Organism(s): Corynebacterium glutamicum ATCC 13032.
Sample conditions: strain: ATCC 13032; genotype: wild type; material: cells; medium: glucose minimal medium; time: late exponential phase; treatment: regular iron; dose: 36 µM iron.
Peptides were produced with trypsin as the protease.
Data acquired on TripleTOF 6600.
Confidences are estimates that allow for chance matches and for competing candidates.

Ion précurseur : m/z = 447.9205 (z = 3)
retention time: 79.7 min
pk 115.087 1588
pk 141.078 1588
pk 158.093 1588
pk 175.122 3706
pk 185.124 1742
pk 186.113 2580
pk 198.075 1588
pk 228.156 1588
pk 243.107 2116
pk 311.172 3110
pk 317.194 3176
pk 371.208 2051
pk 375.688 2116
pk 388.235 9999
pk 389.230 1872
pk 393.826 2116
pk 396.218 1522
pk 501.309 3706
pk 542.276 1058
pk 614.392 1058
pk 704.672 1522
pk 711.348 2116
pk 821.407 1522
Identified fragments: y1+ (175.122), y3+ (317.194), y4+ (388.235), y5+ (501.309), y6+ (614.392), b3+ (243.107), y4-NH3+ (371.208), a2+ (158.093)
Candidates, best first:
  QGGLSVADLLAAAR | 90%
Mods: none; Share of listed intensity explained: 50%; Cleavages seen: 6 of 13; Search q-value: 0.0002; From protein: Hypothetical membrane protein (Cgl2690, Q8NM89); Organism: Corynebacterium glutamicum